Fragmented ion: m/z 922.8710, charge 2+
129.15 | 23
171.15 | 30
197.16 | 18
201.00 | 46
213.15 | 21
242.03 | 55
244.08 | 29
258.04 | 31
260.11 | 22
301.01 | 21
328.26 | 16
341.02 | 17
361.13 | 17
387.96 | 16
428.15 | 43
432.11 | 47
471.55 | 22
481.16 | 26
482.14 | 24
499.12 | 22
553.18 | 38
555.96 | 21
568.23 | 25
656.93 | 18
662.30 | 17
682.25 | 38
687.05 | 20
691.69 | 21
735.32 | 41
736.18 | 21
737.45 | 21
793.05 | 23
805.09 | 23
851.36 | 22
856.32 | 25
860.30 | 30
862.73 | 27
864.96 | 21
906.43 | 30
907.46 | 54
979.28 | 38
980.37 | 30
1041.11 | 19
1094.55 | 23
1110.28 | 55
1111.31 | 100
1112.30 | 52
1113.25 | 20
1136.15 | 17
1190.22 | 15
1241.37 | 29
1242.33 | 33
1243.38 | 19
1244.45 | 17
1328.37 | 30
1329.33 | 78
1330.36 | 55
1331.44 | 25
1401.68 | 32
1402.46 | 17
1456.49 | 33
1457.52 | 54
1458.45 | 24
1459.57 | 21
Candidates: {"TSAEGASMMEDSSEMGPK": 0.99}
PTMs: none
Molecular formula: C71H117N19O32S3
Error: +0.0 ppm
Intensity explained: 26%
Bonds covered: 9 of 17
Peak identities: 242.03 (b3-H2O+); 1110.28 (y10+ or b11+); 432.11 (y4+); 428.15 (b5-H2O+); 735.32 (y7+); 979.28 (y9+); 1456.49 (y14+); 1328.37 (y12+); 1241.37 (y11+); 244.08 (y2+); 260.11 (b3+); 499.12 (b6-H2O+); 736.18 (y7+ 13C); 301.01 (y3+); 361.13 (a4+)

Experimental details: Derived from Xenopus laevis. The protein sample was treated with trypsin for digestion. Fragmentation: HCD; instrument: Orbitrap Fusion. MS2 resolution: low (0.5 m/z tolerance).